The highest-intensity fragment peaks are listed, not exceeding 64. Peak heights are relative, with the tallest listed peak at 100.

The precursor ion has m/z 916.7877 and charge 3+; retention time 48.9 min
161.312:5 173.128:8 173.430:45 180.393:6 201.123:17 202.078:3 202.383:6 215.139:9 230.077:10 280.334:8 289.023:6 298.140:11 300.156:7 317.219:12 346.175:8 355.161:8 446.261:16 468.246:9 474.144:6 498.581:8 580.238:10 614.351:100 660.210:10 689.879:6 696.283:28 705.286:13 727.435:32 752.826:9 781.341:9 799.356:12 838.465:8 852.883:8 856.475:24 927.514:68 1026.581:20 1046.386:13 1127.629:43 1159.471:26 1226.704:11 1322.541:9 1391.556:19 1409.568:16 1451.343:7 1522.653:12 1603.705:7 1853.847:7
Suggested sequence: NDDEDAKEELYSLVTVAEIPAEGLK (prob. 0.99)
Modified residues: none
Elemental formula: C119H190N28O46
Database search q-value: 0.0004
Observed mass: 2747.341 Da
Ions assigned: 317.219 is y3; 446.261 is y4; 614.351 is y6; 727.435 is y7; 856.475 is y8; 927.514 is y9; 1026.581 is y10; 1127.629 is y11; 1226.704 is y12; 230.077 is b2; 474.144 is b4; 660.210 is b6; 1046.386 is b9; 1159.471 is b10; 580.238 is b10 2+; 1322.541 is b11; 1409.568 is b12; 705.286 is b12 2+; 1522.653 is b13; 838.465 is y8-H2O; 1391.556 is b12-H2O; 696.283 is b12-H2O 2+; 752.826 is b13-H2O 2+; 1603.705 is b14-H2O; 852.883 is b15-H2O 2+; 173.128 is int SL-CO; 201.123 is int SL; 298.140 is int PAE; 300.156 is int VAE; 355.161 is int PAEG; 468.246 is int PAEGL

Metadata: Protease used: trypsin. The measurements used Orbitrap Fusion as the mass spectrometer and HCD for fragmentation.